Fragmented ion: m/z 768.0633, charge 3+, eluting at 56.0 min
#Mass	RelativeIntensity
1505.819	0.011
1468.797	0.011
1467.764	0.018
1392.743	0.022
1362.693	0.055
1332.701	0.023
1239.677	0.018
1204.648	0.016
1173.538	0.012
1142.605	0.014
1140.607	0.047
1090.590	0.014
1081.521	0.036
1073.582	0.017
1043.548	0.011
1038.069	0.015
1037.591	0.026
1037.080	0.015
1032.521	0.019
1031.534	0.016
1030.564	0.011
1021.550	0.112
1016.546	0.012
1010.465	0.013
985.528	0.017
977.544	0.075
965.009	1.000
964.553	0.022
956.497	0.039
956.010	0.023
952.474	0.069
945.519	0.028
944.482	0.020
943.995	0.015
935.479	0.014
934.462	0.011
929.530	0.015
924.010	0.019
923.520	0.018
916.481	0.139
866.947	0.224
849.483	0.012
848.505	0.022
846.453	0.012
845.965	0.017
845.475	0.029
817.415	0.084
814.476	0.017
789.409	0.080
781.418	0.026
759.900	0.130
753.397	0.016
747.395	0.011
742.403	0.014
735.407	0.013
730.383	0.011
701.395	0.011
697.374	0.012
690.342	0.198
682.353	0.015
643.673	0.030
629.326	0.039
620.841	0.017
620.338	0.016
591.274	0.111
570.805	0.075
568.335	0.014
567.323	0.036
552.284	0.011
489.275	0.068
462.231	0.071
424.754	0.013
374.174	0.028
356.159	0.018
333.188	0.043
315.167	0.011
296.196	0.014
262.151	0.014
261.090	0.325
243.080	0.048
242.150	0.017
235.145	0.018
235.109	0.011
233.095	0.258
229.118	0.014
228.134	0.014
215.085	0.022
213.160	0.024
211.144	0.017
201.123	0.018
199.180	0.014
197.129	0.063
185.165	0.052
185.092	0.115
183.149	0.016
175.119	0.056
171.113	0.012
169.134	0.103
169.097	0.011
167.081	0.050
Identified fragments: 169.097 = internal PA, 169.134 = internal PV-CO, 175.119 = y1, 183.149 = internal LP-CO, 197.129 = internal PV, 201.123 = internal VE-CO, 211.144 = internal LP, 229.118 = internal VE, 233.095 = a2, 243.080 = b2-H2O, 261.090 = b2, 262.151 = y2, 296.196 = internal PVV, 333.188 = y3, 374.174 = b3, 462.231 = y4, 552.284 = b5-H2O, 567.323 = internal PVVDR, 591.274 = y5, 643.673 = y17 3+, 690.342 = y6, 759.900 = y13 2+, 789.409 = y7, 817.415 = y14 2+, 866.947 = y15 2+, 916.481 = y16 2+, 934.462 = y8-H2O, 952.474 = y8, 956.010 = y17-H2O 2+, 956.497 = y17-NH3 2+, 965.009 = y17 2+, 1021.550 = y18 2+, 1081.521 = y9, 1204.648 = b11-NH3, 1332.701 = b12-H2O, 1362.693 = y12
Proposed peptide: EMLPVVDRPAIEYVVEEASR 0.99
Modified residues: none
Chemical formula: C101H164N26O33S
Mass error: +0.3 ppm
Matched intensity: 71%
Backbone bonds with an ion: 16 of 19
Protein match: UTP--glucose-1-phosphate uridylyltransferase (galU, Q0RC10)
Protein's organism: Frankia alni
Measured neutral mass: 2301.168 Da
Stretches of unproven order: E1-M2, P9-I11

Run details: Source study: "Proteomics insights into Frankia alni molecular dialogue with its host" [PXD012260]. This one is from Frankia alni ACN14a. Enzyme: trypsin. Instrument of acquisition: Q Exactive.